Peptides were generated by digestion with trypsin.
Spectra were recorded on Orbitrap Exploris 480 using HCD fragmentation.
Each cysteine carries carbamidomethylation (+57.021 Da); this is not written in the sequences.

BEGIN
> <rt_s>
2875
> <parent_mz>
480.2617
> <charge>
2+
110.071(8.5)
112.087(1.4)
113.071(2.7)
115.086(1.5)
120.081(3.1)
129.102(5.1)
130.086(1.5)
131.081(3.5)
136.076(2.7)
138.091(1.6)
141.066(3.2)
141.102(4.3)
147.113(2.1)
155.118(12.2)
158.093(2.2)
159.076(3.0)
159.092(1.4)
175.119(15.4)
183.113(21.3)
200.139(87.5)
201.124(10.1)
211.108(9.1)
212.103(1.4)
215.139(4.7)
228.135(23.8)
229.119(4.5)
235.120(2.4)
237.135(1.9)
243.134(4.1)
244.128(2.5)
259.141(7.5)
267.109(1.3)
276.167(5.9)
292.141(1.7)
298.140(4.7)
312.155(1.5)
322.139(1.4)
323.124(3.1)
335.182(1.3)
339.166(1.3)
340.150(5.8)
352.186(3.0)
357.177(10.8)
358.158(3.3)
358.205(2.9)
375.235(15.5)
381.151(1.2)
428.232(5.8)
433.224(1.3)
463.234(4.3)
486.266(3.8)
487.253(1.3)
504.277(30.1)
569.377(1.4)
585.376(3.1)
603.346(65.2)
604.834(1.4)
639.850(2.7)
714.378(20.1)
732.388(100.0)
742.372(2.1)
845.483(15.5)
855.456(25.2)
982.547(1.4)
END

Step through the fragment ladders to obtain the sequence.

The precursor, m/z 480.2617 with charge state 2+, has neutral mass 958.509 Da.

We read the y series from the C-terminus, starting from water plus a proton (19.018):
y1 175.119: +156.101 = R
y2 276.167: +101.048 = T
y3 375.235: +99.068 = V
y4 504.277: +129.042 = E
y5 603.346: +99.069 = V
y6 732.388: +129.042 = E
Between the last y ion and the whole peptide (MH+): 227.13 = a mass that would fit A + R, or L/I + N, or Q + V

b-ion ladder, read starting at the N-terminus, from a single proton (1.007):
b2 228.135: +227.128 = a mass that would fit A + R, or L/I + N, or Q + V
b3 357.177: +129.042 = E

Combined: [227.128]EVEVTR. These steps give only the mass of each gap.

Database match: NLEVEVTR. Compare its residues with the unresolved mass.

227.128 Da is NL, whose residues add up to 227.127.
Its calculated mass is 958.508 Da, and the precursor gives 958.509.

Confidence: 0.99
Peaks accounted for: 112.087 -> imm. R-NH3; 158.093 -> y1-NH3; 175.119 -> y1; 183.113 -> internal VT-H2O; 200.139 -> a2; 201.124 -> internal VT; 211.108 -> b2-NH3; 215.139 -> internal LE-CO; 228.135 -> b2; 229.119 -> internal EV; 243.134 -> internal LE; 244.128 -> y4-NH3 2+; 259.141 -> y2-NH3; 276.167 -> y2; 339.166 -> b3-H2O; 340.150 -> b3-NH3; 357.177 -> b3; 358.205 -> y3-NH3; 375.235 -> y3; 486.266 -> y4-H2O; 487.253 -> y4-NH3; 504.277 -> y4; 603.346 -> y5; 714.378 -> y6-H2O; 732.388 -> y6